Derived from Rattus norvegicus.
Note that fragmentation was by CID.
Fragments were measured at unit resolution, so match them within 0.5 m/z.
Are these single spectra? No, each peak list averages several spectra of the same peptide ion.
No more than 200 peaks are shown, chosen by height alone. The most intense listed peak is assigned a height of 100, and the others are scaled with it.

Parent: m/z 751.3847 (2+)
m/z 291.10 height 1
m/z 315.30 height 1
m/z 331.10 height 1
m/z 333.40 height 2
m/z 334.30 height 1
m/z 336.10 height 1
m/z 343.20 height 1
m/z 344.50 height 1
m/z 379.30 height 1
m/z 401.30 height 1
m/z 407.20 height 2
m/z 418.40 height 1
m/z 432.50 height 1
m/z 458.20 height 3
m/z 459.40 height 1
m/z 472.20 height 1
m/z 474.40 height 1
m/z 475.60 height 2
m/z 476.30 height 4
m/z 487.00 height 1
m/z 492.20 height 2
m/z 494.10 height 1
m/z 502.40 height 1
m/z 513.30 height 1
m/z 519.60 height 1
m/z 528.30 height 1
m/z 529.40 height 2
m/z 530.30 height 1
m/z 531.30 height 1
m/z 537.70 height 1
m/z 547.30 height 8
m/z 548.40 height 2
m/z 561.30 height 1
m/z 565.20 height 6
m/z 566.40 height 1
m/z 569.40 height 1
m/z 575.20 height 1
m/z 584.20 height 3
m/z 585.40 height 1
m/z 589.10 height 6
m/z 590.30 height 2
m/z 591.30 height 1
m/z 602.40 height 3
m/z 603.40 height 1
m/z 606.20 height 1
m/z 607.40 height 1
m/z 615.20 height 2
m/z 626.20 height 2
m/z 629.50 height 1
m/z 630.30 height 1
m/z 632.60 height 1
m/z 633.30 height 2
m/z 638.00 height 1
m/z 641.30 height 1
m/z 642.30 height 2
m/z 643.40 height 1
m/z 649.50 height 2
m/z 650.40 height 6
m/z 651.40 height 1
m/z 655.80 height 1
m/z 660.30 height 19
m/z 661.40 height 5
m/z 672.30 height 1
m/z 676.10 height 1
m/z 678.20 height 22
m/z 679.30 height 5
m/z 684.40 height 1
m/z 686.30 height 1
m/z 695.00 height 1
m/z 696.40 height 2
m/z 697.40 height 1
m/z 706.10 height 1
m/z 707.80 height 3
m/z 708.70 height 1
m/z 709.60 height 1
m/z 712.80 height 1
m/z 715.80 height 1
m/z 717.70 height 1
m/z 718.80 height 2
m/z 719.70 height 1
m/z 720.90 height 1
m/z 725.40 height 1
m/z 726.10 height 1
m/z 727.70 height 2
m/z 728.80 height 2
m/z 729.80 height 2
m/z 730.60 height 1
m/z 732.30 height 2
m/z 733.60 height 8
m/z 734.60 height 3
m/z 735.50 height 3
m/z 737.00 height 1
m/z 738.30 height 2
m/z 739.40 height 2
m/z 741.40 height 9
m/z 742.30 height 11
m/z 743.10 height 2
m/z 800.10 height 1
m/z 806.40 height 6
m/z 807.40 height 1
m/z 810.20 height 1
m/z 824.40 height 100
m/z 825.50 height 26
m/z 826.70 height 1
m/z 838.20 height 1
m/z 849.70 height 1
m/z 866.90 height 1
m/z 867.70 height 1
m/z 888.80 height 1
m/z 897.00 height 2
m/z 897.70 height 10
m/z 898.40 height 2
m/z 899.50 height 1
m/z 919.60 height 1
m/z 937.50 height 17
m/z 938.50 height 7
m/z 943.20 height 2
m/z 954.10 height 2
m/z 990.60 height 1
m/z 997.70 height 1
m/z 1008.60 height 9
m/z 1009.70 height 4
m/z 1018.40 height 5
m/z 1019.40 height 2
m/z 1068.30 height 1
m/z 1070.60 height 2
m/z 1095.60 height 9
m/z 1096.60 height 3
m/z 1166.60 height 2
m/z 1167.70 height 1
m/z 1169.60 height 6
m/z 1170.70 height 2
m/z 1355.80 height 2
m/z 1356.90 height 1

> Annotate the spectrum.
824.40 (y7) | 937.50 (y8 +I) | 1008.60 (y9 +A) | 1095.60 (y10 +S) | 1166.60 (y11 +A) | 649.50 (y12(2+) +M) | 407.20 (b4) | 565.20 (b6 +SA) | 1070.60 (b11) | 1169.60 (b12 +V) | 806.40 (y7-H2O) | 476.30 (b5-H2O) | 547.30 (b6-H2O) | 660.30 (b7-H2O) | 650.40 (a7) | 742.30 (p-H2O(2+)) | 548.40 (b6-H2O isotope) | 661.40 (b7-H2O isotope) | 825.50 (y7 isotope) | 938.50 (y8 isotope) | 1009.70 (y9 isotope) | 1096.60 (y10 isotope) | 1167.70 (y11 isotope) | 1170.70 (b12 isotope)

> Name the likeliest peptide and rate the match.
FGMASAIPTGHVWK, secure, 99%

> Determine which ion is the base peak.
The peak at m/z 824.40 is the ion y7, which here means the last 7 residues (PTGHVWK), charge 1+.

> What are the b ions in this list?
b4, b6, b11 and b12.

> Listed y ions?
y7, y8, y9, y10, y11 and y12.

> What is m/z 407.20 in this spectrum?
You are looking at b4 at m/z 407.20, which corresponds to the first 4 residues (FGMA), charge 1+.